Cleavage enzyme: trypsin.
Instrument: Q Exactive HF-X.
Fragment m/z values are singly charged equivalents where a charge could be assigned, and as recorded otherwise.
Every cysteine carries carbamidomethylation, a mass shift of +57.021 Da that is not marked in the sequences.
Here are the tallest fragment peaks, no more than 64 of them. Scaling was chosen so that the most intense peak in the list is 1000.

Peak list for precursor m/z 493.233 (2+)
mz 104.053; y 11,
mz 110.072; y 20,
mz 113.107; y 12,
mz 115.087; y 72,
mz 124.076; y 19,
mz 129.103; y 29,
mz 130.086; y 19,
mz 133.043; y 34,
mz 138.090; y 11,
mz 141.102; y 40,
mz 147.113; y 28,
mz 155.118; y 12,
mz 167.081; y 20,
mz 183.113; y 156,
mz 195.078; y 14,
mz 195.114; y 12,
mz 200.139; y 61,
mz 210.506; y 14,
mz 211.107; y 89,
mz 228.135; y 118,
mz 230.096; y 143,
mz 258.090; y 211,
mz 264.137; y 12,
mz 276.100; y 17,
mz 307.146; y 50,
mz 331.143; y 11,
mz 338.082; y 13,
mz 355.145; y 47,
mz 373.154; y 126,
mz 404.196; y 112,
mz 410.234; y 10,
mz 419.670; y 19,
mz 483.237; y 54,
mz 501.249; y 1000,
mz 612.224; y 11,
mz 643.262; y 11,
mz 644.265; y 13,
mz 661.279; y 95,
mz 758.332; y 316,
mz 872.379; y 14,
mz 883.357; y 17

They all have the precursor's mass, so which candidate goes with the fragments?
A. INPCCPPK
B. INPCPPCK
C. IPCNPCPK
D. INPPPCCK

B, peptide INPCPPCK.

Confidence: very strong
Ions assigned:
y1: 147.113
y2: 307.146
y3: 404.196
y4: 501.249
y5: 661.279
y5++: 331.143
y6: 758.332
y7: 872.379
b2: 228.135
y1-H2O: 129.103
y1-NH3: 130.086
y4-H2O: 483.237
b2-NH3: 211.107
a2: 200.139
int. PP: 195.114
int. PC-CO: 230.096
int. PC: 258.090
int. PCP: 355.145
int. PCPPC: 612.224
imm. C(cam): 133.043